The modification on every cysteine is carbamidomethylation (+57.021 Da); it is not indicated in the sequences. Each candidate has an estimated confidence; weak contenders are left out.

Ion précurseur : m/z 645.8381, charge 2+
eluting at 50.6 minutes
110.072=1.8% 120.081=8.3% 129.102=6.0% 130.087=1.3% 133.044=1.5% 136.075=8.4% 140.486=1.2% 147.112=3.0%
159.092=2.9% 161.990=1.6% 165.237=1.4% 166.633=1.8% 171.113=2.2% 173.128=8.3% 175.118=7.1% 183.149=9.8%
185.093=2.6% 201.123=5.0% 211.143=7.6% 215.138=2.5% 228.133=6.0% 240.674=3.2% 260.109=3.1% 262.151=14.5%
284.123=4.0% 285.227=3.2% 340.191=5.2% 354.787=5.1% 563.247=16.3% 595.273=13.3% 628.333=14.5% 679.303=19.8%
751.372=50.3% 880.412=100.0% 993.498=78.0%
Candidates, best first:
  SLPLEGVAFDSR - 0.99
Modifications: none
Monoisotopic mass: 1289.6616 Da
Error: +0.1 ppm
Matched intensity: 71%
Backbone bonds with an ion: 6 of 11
Protein's organism: Chlamydomonas reinhardtii
Order taken from the database: S1-L2, G6-D10
Explained peaks:
120.081 → F immonium
171.113 → internal VA
173.128 → a2
175.118 → y1
183.149 → internal LP-CO
201.123 → b2
211.143 → internal LP
228.133 → internal GVA
262.151 → y2
751.372 → y7
880.412 → y8
993.498 → y9

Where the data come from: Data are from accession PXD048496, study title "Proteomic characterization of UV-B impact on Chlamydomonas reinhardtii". Species of origin: Chlamydomonas reinhardtii. Recorded for this sample: material: cells, membrane-enriched pellet; treatment: control (UV-B blocked); time: 16 h; medium: High Salt Medium. Enzyme used for proteolysis: trypsin. What were the spectra measured on? Q Exactive HF.